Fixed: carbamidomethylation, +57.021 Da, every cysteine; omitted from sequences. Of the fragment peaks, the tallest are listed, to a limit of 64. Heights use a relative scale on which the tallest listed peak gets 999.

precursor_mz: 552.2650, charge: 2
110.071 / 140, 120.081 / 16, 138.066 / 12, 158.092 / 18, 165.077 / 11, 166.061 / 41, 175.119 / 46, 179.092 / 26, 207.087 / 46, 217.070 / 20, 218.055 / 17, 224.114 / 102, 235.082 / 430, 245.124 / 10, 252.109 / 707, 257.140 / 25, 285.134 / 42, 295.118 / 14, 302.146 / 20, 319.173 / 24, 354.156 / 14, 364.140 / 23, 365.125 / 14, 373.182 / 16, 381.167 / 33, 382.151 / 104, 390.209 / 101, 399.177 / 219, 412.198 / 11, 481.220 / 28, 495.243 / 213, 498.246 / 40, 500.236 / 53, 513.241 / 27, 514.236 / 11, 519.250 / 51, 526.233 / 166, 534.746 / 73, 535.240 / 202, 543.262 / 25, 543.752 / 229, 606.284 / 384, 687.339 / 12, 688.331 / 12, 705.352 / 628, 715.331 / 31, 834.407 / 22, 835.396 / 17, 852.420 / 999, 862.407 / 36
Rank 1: NHFVSEAGSR (99%)
Modifications: none
Formula: C46H70N16O16
Error: -0.1 ppm
Intensity explained: 85%
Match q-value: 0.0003
Measured neutral mass: 1102.515 Da
Order not shown by the fragments: G8-S9
Peak assignments: [(852.420, "y8"), (252.109, "b2"), (705.352, "y7"), (235.082, "b2-NH3"), (606.284, "y6"), (543.752, "parent-NH3^2"), (399.177, "b3"), (495.243, "y9^2"), (110.071, "imm H"), (382.151, "b3-NH3"), (224.114, "a2"), (390.209, "y4"), (519.250, "y5"), (175.119, "y1"), (285.134, "int HF"), (498.246, "b4"), (381.167, "b3-H2O"), (481.220, "b4-NH3"), (257.140, "int HF-CO"), (543.262, "parent-H2O^2"), (319.173, "y3"), (834.407, "y8-H2O"), (302.146, "y3-NH3"), (158.092, "y1-NH3"), (835.396, "y8-NH3"), (373.182, "y4-NH3"), (120.081, "imm F"), (687.339, "y7-H2O"), (688.331, "y7-NH3"), (245.124, "y2-NH3")]

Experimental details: The analysed material came from Rattus norvegicus. The sample: material: decellularized polycaprolactone fiber reinforced biotube. Peptides were generated by digestion with trypsin. Fragment spectra were generated by HCD and measured on Orbitrap Fusion.